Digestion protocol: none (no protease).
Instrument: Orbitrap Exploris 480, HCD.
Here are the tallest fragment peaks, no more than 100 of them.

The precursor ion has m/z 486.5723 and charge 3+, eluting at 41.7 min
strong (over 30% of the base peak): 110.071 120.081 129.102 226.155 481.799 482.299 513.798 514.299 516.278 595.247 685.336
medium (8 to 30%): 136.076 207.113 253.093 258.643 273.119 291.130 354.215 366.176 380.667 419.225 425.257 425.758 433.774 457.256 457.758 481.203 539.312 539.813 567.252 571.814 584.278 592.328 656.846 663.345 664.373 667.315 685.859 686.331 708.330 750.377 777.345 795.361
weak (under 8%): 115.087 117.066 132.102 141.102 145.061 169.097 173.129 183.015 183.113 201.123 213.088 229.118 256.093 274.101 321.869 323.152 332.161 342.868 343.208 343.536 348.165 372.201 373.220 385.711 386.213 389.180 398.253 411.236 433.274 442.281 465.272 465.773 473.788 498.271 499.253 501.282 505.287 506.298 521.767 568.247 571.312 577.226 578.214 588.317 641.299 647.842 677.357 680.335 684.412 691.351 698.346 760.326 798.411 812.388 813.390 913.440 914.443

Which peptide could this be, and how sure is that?
HDLDNISFPKQGS
Match confidence: 99%

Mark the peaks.
ion	m/z
b5	595.247
y5	516.278
imm F	120.081
imm H	110.071
b4	481.203
b7-18	777.345
y6	663.345
b2	253.093
b6	708.330
y7	750.377
internal-PKQ	354.215
a5	567.252
y5^2	258.643
y4	419.225
y3	291.130
y3-18	273.119
b7	795.361
b3	366.176
a6	680.335
y2-18	145.061
y5-18	498.271
b5-17	578.214
y5-17	499.253
internal-FPKQ	501.282
internal-PKQG	411.236
b3-18	348.165
y3-17	274.101
internal-SFP	332.161
b7-18^2	389.180
Probable second peptide in the scan: TNRPDTLDPALM(ox)RPGRL, charge 4, m/z 485.51; its peaks: y1 132.102, b3 372.201, b5 584.278, b7 798.411, b8 913.440